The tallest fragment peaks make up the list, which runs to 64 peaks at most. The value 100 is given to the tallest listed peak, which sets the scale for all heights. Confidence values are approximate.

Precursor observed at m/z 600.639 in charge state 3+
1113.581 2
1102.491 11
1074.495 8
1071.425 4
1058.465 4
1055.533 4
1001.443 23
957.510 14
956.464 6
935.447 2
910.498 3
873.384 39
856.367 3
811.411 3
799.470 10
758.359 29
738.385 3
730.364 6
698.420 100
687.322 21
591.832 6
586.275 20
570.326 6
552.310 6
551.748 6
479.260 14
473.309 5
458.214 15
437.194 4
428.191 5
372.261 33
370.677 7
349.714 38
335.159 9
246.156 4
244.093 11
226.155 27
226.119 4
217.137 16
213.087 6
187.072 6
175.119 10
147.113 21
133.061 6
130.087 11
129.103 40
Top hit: RWDQTADQTPGATPKK
Probability correct: 0.99
Mods: none
Elemental formula: C77H122N24O26
Monoisotopic mass: 1798.8962 Da
Annotation:
147.113 y(1)
372.261 y(3)
473.309 y(4)
698.420 y(7)
349.714 y(7)(2+)
799.470 y(8)
1113.581 y(11)
458.214 b(3)
586.275 b(4)
687.322 b(5)
758.359 b(6)
873.384 b(7)
437.194 b(7)(2+)
1001.443 b(8)
1102.491 b(9)
551.748 b(9)(2+)
129.103 y(1)-18
130.087 y(1)-17
910.498 y(9)-17
335.159 b(5)-18(2+)
370.677 b(6)-18(2+)
856.367 b(7)-17
428.191 b(7)-18(2+)
730.364 a(6)
1074.495 a(9)
187.072 int AD
226.119 int PGA
226.155 int PK
244.093 int DQ

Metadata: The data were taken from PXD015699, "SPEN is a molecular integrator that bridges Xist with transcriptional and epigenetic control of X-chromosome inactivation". The sample derives from Mus musculus. The sample: material: nuclear extract; extract: GFP-trap immunoprecipitate. Digested with trypsin. Instrument: Q Exactive HF-X; fragmentation: HCD.